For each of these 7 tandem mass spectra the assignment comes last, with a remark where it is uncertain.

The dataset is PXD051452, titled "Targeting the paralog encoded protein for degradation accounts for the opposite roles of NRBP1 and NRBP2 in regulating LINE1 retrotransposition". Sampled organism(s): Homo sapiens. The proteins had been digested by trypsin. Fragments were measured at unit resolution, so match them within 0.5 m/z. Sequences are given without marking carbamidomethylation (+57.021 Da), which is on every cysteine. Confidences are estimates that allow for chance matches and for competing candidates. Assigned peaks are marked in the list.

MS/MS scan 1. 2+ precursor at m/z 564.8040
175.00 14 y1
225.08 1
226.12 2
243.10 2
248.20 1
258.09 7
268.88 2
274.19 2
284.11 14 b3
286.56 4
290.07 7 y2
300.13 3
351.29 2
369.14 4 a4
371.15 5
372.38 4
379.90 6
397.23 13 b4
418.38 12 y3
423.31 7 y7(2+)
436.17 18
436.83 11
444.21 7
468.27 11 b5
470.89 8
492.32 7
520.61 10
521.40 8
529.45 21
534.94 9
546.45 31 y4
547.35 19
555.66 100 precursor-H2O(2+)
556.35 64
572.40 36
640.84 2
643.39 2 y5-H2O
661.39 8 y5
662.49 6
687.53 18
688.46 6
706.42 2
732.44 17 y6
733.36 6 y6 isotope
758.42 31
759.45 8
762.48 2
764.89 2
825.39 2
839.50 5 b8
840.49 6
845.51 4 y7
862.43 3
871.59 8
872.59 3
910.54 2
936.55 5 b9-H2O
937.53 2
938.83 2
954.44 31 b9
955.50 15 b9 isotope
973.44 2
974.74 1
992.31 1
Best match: [Delta:H(2)C(2)]-AGELADKKDR
Reliability: leaning, 80%

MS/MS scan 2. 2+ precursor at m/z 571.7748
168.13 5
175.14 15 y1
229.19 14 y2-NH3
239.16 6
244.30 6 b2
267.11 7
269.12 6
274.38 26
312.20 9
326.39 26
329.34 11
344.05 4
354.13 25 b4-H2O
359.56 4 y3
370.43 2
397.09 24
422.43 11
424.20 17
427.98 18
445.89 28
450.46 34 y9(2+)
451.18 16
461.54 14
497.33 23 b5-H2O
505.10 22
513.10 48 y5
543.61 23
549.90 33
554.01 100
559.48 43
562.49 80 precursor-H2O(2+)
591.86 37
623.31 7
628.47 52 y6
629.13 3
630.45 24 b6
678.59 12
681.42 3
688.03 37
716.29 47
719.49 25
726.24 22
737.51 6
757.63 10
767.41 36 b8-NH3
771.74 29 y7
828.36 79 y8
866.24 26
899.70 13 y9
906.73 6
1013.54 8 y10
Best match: ENAGE[Methyl]DPGLAR
Reliability: fairly confident, 90%
Modifications: methylation on E5; Precursor mass error: -1.2 ppm; Protein: Dermcidin (DCD, P81605); Protein's organism: Homo sapiens

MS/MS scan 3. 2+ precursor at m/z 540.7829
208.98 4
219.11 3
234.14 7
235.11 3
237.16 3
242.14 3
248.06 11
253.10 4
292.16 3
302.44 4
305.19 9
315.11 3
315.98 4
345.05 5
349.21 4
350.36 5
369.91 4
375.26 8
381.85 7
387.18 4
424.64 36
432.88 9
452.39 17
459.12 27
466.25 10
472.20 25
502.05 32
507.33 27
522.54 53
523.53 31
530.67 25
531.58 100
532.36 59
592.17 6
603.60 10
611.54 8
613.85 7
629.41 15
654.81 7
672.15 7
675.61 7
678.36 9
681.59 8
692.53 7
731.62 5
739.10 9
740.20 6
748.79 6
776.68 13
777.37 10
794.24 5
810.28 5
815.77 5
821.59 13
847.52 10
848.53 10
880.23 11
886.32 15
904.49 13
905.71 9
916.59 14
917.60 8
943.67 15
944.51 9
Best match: unassigned

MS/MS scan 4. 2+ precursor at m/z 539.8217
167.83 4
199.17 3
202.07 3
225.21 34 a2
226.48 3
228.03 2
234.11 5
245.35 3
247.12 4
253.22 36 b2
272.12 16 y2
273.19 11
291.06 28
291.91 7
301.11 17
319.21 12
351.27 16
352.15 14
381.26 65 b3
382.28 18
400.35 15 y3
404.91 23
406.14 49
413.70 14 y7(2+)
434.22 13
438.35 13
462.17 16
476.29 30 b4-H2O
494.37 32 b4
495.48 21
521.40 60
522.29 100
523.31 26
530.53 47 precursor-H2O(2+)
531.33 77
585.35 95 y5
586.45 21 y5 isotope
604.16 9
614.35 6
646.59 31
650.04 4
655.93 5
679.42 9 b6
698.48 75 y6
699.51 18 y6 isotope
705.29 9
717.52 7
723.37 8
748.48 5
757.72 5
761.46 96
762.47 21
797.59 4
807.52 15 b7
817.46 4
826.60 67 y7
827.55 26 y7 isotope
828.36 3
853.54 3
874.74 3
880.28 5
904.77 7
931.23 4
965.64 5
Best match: [Delta:H(2)C(2)]-LLQLGQQPR
Reliability: leaning, 70%

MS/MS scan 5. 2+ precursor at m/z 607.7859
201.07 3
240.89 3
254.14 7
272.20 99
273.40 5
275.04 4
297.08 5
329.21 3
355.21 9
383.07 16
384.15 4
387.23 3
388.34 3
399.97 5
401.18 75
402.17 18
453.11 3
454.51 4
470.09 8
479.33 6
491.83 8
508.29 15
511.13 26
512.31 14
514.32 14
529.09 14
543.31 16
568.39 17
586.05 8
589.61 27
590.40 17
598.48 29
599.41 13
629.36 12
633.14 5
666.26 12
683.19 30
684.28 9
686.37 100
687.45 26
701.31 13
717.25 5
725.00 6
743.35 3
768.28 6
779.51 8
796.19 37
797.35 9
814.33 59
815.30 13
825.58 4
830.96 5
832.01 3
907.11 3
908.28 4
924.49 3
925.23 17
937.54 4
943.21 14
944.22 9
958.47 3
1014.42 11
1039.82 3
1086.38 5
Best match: none found

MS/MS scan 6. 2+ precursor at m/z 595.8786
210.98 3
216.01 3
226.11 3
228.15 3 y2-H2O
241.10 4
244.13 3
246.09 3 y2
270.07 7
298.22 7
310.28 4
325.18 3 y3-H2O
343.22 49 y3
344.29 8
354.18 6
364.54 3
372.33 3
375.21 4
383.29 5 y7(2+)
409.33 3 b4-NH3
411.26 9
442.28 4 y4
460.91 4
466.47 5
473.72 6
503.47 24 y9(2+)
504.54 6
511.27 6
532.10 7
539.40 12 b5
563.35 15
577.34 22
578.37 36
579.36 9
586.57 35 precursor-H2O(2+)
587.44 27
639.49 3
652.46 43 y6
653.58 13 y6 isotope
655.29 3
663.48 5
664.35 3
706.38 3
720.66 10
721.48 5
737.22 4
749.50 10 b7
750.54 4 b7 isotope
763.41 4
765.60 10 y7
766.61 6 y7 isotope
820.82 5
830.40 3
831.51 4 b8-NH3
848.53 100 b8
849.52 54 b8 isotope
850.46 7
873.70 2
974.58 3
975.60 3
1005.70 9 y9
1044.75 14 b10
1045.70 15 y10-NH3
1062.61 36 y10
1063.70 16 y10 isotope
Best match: KGPE[Methyl]LPLVPVK
Reliability: fairly confident, 90%
Modifications: methylation on E4; Precursor mass error: -0.7 ppm; Protein: U5 small nuclear ribonucleoprotein 40 kDa protein (SNRNP40, Q96DI7); Protein's organism: Homo sapiens

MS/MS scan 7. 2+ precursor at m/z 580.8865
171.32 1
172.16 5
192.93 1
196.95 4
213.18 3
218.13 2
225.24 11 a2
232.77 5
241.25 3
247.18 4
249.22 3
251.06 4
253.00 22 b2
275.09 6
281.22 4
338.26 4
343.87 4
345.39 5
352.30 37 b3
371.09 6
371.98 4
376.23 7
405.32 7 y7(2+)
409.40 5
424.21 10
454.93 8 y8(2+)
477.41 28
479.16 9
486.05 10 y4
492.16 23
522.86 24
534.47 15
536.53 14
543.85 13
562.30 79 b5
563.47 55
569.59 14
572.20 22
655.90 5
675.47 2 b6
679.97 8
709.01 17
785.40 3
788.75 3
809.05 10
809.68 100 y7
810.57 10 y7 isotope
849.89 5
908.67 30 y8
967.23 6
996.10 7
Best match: [Delta:H(2)C(2)]-LLVPILLPEK
Reliability: fairly confident, 90%
Modifications: an acetaldehyde adduct on the N-terminus; Precursor mass error: +0.4 ppm; Protein: Mannose-P-dolichol utilization defect 1 protein (MPDU1, O75352); Protein's organism: Homo sapiens